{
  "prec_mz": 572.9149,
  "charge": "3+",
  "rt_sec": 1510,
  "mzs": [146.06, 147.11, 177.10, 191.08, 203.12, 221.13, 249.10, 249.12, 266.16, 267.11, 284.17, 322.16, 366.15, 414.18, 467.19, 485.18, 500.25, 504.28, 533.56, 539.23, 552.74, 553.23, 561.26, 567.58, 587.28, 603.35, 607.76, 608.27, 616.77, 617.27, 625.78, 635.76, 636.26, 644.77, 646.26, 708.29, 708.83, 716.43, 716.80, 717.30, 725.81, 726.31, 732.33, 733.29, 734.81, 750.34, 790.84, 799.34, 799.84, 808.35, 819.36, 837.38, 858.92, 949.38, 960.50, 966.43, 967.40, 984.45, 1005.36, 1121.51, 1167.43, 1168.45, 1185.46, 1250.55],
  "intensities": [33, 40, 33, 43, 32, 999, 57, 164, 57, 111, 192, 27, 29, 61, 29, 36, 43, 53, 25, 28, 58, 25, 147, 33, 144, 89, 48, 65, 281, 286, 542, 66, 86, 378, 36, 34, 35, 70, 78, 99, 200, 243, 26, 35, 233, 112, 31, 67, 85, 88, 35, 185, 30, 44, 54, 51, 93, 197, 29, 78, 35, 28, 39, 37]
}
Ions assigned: 147.11 [y1]; 284.17 [y2]; 500.25 [y4]; 587.28 [y5]; 750.34 [y6]; 837.38 [y7]; 984.45 [y8]; 1121.51 [y9]; 561.26 [y9^2+]; 1250.55 [y10]; 625.78 [y10^2+]; 734.81 [y11^2+]; 808.35 [y12^2+]; 249.12 [b2]; 467.19 [b3]; 733.29 [b5]; 967.40 [b7]; 266.16 [y2-18]; 732.33 [y6-18]; 819.36 [y7-18]; 966.43 [y8-18]; 552.74 [y9-17^2+]; 616.77 [y10-18^2+]; 725.81 [y11-18^2+]; 799.34 [y12-18^2+]; 949.38 [b7-18]; 708.29 [b11-18^2+]; 221.13 [a2]; 249.10 [internal EH-18]; 267.11 [internal EH]; 366.15 [internal FW[+31.9898]]; 414.18 [internal EHF]; 485.18 [internal W[+31.9898]EH]; 617.27 [y10-18^2+ isotope]; 726.31 [y11-18^2+ isotope]; 799.84 [y12-18^2+ isotope]
Putative peptide: TFW[+31.9898]EHFSYSTDHK, 90%
Mods: dioxidation on W3; Molecular formula: C79H101N19O25; Calculated mass: 1715.7216 Da; Precursor mass error: +0.7 ppm; Matched intensity: 76%; Cleavages seen: 11 of 12; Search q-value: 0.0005; Precursor neutral mass: 1715.723 Da; Residues whose order the peaks leave open: T10-D11

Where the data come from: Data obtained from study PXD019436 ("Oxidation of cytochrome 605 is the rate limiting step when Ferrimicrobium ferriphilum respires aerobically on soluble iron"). The sample was taken from Ferrimicrobium acidiphilum DSM 19497. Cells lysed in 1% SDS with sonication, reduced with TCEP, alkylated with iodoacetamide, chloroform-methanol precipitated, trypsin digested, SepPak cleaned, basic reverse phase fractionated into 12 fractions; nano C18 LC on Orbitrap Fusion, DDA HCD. Experimental condition: strain: DSM 19497; material: cells. Digestion of the proteins employed trypsin. Mass spectrometer: Orbitrap Fusion. Fragmentation method: HCD.